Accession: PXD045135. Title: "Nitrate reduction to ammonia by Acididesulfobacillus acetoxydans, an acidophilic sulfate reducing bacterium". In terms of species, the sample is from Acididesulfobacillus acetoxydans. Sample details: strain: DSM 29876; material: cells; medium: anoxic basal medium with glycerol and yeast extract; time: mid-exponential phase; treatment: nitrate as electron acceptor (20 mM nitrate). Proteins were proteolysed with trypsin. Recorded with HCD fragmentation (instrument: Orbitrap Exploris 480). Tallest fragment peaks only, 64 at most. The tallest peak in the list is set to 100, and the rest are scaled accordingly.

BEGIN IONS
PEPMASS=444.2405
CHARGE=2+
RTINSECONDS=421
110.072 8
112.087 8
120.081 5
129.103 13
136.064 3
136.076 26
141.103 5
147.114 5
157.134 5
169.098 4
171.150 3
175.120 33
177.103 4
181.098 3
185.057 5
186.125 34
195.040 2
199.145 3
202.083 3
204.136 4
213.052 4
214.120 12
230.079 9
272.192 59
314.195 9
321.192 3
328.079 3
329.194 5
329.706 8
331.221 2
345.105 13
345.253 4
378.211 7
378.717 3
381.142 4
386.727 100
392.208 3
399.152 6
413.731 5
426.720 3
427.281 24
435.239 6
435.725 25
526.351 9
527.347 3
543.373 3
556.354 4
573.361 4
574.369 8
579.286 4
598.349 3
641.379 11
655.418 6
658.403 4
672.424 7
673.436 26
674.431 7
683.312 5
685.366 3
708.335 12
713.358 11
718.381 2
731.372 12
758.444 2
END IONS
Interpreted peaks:
175.120,y1 +R
331.221,y2 +R
543.373,y4 +VL
272.192,y4++
658.403,y5 +D
329.706,y5++
386.727,y6++ +N
230.079,b2 +DN
345.105,b3 +D
713.358,b6 +VLR
314.195,y2-NH3
427.281,y3-NH3
526.351,y4-NH3
641.379,y5-NH3
321.192,y5-NH3++
378.211,y6-NH3++
213.052,b2-NH3
328.079,b3-NH3
202.083,a2
685.366,a6
435.239,precursor-H2O++
435.725,precursor-NH3++
112.087,imm R-NH3
Putative IDs: {"DNDVLRR": "90%"}
Modifications: none
Monoisotopic mass: 886.4621 Da
Precursor error: +4.9 ppm
Explained intensity: 56%
Backbone bonds with an ion: 5 of 6
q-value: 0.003
From protein: Glutamate synthase large subunit-like protein (DEACI_3486, A0A8S0Y4J8)
Position in protein: 5-11
Taxon: Acididesulfobacillus acetoxydans
Measured neutral mass: 886.466 Da